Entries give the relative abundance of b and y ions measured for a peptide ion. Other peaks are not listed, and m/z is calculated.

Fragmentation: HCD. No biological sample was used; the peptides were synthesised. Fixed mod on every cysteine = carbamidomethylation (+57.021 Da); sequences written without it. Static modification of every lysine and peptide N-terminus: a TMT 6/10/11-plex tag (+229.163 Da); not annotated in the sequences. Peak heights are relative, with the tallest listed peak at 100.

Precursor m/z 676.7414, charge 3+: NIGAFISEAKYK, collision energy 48
344.213 100 b1
376.276 32 y1
448.802 2 y3++
457.297 22 b2
484.321 4 y4++
514.319 39 b3
539.339 24 y2
585.356 46 b4
592.358 2 y6++
722.434 2 y8++
732.424 23 b5
786.464 1 y10++
845.508 7 b6
896.597 3 y3
932.540 3 b7
967.634 4 y4
1061.583 3 b8
1132.620 2 b9
1183.709 4 y6

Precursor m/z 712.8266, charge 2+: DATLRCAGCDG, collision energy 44
191.066 9 y2
345.197 99 b1
351.097 15 y3
393.737 26 b5++
408.118 7 y4
416.234 39 b2
473.753 4 b6++
517.282 100 b3
617.797 4 b9++
630.366 43 b4
639.186 4 y6
675.311 14 b10++
795.287 5 y7
908.371 6 y8
1009.419 5 y9
1080.456 45 y10

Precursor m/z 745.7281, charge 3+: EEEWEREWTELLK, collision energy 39
359.213 39 b1
376.276 100 y1
488.255 40 b2
489.360 58 y2
544.764 16 b6++
602.444 40 y3
609.285 7 b7++
617.298 84 b3
652.382 13 y8++
702.325 8 b8++
731.486 25 y4
752.849 7 b9++
803.377 65 b4
809.943 7 y10++
817.370 33 b10++
832.534 30 y5
873.912 12 b11++
930.454 8 b12++
932.420 40 b5
938.986 4 y12++
1018.613 13 y6
1088.521 3 b6
1147.656 10 y7
1217.564 3 b7
1633.733 8 b10

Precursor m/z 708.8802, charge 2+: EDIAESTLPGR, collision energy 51
175.119 42 y1
232.140 3 y2
329.193 19 y3
359.213 16 b1
442.277 5 y4
474.240 100 b2
587.324 30 b3
630.357 7 y6
658.361 25 b4
759.400 7 y7
787.404 12 b5
874.436 3 b6

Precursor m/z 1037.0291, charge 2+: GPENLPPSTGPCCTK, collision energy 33
287.192 12 b1
376.276 16 y1
384.244 2 b2
477.323 7 y2
513.287 18 b3
618.799 4 y9++
627.330 75 b4
637.354 7 y3
667.326 37 y10++
740.414 100 b5
797.385 1 y4
837.467 10 b6
893.937 2 y14++
894.438 18 y5
951.459 27 y6
1021.552 5 b8
1052.507 10 y7
1122.599 4 b9
1139.539 11 y8
1179.621 5 b10
1236.591 22 y9
1333.644 83 y10
1446.728 5 y11
1560.771 2 y12
1786.867 1 y14

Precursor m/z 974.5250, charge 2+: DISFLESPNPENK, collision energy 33
345.197 100 b1
376.276 39 y1
458.281 42 b2
490.319 45 y2
545.313 50 b3
619.361 4 y3
692.382 51 b4
702.372 1 y10++
716.414 81 y4
805.466 38 b5
830.457 8 y5
927.510 45 y6
934.508 46 b6
1014.542 27 y7
1021.540 29 b7
1118.593 1 b8
1143.584 12 y8
1232.636 11 b9
1256.668 8 y9
1403.737 4 y10
1458.731 2 b11
1490.769 6 y11
1572.774 2 b12
1603.853 2 y12

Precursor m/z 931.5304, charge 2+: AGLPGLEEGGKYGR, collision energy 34
175.119 10 y1
232.140 3 y2
301.207 23 b1
358.229 57 b2
395.204 4 y3
471.313 100 b3
498.277 2 y7++
625.387 4 b5
696.378 30 y11++
734.432 5 b11++
738.471 6 b6
752.462 2 y4
752.920 2 y12++
781.430 8 y13++
809.483 3 y5
844.475 6 b13++
866.505 20 y6
867.514 18 b7
995.547 13 y7
996.556 10 b8
1124.590 5 y8
1237.674 2 y9
1294.695 5 y10
1391.748 51 y11
1561.854 5 y13

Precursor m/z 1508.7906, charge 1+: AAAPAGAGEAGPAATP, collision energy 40
116.071 3 y1
301.207 57 b1
372.244 100 b2
443.282 91 b3
540.334 7 b4
611.371 12 b5
668.393 19 b6
739.430 10 b7
796.451 10 b8
925.494 12 b9
996.531 5 b10
1053.553 6 b11